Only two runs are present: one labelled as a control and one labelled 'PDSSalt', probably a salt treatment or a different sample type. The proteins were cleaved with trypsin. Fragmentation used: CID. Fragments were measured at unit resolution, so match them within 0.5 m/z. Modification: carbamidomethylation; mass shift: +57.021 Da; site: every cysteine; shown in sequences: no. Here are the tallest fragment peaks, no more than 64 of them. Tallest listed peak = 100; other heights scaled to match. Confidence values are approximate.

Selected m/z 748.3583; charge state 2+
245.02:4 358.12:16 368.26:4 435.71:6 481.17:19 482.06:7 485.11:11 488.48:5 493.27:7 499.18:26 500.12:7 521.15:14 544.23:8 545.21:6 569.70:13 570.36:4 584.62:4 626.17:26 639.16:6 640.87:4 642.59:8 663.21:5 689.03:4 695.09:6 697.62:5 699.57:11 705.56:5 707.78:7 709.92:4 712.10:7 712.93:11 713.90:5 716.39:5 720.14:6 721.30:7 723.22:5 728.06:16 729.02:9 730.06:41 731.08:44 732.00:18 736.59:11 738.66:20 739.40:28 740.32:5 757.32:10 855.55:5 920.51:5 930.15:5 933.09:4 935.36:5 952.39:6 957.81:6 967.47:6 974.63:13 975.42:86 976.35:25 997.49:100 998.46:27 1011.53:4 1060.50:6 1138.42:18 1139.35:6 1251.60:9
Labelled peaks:
663.21,y7
975.42,y10
1138.42,y11
569.70,y11 2+
1251.60,y12
626.17,y12 2+
245.02,b2
358.12,b3
521.15,b4
920.51,b8
493.27,a4
739.40,prec-H2O 2+
976.35,y10 M+1
1139.35,y11 M+1
ID: MLLYPNTSDAGGEK
Conf.: more likely than not, 75%